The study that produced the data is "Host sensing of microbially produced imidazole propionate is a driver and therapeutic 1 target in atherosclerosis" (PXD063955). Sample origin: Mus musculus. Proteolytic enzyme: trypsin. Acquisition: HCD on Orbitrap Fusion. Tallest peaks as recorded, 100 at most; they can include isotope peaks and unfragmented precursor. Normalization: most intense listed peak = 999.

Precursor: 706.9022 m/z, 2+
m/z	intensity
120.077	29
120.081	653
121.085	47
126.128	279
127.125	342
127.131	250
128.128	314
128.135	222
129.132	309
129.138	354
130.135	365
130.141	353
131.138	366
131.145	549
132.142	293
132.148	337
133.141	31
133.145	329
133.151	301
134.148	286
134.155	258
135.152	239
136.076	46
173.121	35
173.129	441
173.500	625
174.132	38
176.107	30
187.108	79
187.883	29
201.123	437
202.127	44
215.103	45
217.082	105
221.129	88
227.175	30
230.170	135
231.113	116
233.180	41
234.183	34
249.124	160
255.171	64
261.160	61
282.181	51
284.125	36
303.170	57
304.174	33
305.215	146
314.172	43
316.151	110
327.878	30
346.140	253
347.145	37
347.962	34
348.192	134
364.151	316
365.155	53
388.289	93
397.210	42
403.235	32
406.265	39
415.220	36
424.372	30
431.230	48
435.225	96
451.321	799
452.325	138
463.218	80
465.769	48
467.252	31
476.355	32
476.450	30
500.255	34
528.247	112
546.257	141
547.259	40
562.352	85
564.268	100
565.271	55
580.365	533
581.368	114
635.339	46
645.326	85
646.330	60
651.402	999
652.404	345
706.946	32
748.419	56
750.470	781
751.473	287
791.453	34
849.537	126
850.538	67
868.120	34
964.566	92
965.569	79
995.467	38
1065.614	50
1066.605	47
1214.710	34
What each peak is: 451.32 -> y1 +K[+304.2071] | 580.37 -> y2 +E | 651.40 -> y3 +A | 750.47 -> y4 +V | 849.54 -> y5 +V | 964.57 -> y6 +D | 1065.61 -> y7 +T | 201.12 -> b2 +SL | 348.19 -> b3 +F | 564.27 -> b5 +TD | 562.35 -> y2-H2O | 431.23 -> b4-H2O | 546.26 -> b5-H2O | 645.33 -> b6-H2O | 173.13 -> a2 | 187.11 -> DV-CO internal | 215.10 -> DV internal | 217.08 -> TD internal | 221.13 -> FT-CO internal | 231.11 -> FT-H2O internal | 249.12 -> FT internal | 261.16 -> LF internal | 314.17 -> DVV internal | 316.15 -> TDV internal | 346.14 -> FTD-H2O internal | 364.15 -> FTD internal | 415.22 -> TDVV internal | 463.22 -> FTDV internal | 120.08 -> imm(F) | 305.22 -> whole tag | 126.13 -> tag reporter | 127.13 -> tag reporter | 127.13 -> tag reporter | 128.13 -> tag reporter | 128.14 -> tag reporter | 129.13 -> tag reporter | 129.14 -> tag reporter | 130.14 -> tag reporter | 130.14 -> tag reporter | 131.14 -> tag reporter | 131.15 -> tag reporter | 132.14 -> tag reporter | 132.15 -> tag reporter | 133.14 -> tag reporter | 133.15 -> tag reporter | 133.15 -> tag reporter | 134.15 -> tag reporter | 134.16 -> tag reporter | 135.15 -> tag reporter | 121.09 -> imm(F) isotope | 174.13 -> a2 isotope | 202.13 -> b2 isotope | 347.15 -> FTD-H2O internal isotope | 365.16 -> FTD internal isotope | 452.33 -> y1 isotope | 547.26 -> b5-H2O isotope | 565.27 -> b5 isotope | 581.37 -> y2 isotope | 646.33 -> b6-H2O isotope | 652.40 -> y3 isotope | 751.47 -> y4 isotope | 850.54 -> y5 isotope | 965.57 -> y6 isotope
Likeliest peptide: SLFTDVVAEK[+304.2071]
Match probability: 99%
Elemental formula: C58[13C]7H106N12[15N]2O20
Precursor mass error: +1.1 ppm
Bond coverage: 8 of 9
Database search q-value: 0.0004
From protein: Alpha-2-macroglobulin (A2M, Q7SIH1)
Location: 72-81
Observed mass: 1411.790 Da
Order taken from the database: S1-L2